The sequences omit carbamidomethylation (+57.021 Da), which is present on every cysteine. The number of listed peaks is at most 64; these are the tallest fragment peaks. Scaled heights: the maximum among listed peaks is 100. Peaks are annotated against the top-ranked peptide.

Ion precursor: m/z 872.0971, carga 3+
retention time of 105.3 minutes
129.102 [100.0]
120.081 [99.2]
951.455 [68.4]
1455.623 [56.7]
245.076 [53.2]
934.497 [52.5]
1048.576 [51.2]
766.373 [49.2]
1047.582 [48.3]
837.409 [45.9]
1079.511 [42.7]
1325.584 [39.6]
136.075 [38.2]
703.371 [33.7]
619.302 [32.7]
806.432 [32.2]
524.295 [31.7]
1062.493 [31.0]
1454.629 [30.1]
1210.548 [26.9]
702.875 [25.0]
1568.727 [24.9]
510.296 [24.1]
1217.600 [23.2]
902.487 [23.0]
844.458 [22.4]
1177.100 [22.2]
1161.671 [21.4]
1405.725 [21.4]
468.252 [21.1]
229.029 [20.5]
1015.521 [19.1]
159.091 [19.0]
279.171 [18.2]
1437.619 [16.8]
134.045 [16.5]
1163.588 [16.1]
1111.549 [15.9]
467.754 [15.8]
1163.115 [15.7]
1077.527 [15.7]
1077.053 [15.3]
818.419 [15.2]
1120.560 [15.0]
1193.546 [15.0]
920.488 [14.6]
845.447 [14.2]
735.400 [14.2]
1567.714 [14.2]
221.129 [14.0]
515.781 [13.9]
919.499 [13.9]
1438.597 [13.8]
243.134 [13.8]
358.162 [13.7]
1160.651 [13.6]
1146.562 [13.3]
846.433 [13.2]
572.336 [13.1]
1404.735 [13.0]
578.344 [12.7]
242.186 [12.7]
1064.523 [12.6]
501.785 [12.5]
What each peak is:
imm. F	120.081
y_1	134.045
imm. Y	136.075
b_2	242.186
int LE	243.134
y_2-H2O	245.076
y_3-H2O	358.162
b_8^2	467.754
b_9-NH3^2	515.781
b_9^2	524.295
b_5	572.336
y_5	619.302
b_12^2	702.875
b_12^2 iso1	703.371
b_6	735.400
y_6	766.373
b_7	806.432
y_7	837.409
b_8	934.497
y_8	951.455
b_9	1047.582
y_9-NH3	1062.493
y_9	1079.511
b_19-NH3^2	1111.549
b_10	1160.651
y_10-NH3	1193.546
y_10	1210.548
y_11	1325.584
b_12	1404.735
y_12-NH3	1437.619
y_12	1454.629
y_13	1567.714
y_13 iso1	1568.727
Best hit: KIKSDYAQLLEDMQNAFRSLED
Conf.: 99%
PTMs: none | Molecular formula: C113H180N30O39S | Calculated mass: 2613.2745 Da | Intensity explained: 59% | Backbone bonds with an ion: 15 of 21 | Observed mass: 2613.269 Da | Stretches of unproven order: K1-I2, K3-D5, R18-E21

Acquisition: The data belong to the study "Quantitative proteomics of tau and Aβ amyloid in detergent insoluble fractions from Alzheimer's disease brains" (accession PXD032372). In terms of species, the sample is from Homo sapiens. Recorded for this sample: material: frontal cortex; clinical group: Alzheimer's disease. The proteins underwent Lys-N digestion. Tandem mass spectra were obtained on Orbitrap Eclipse by means of HCD fragmentation.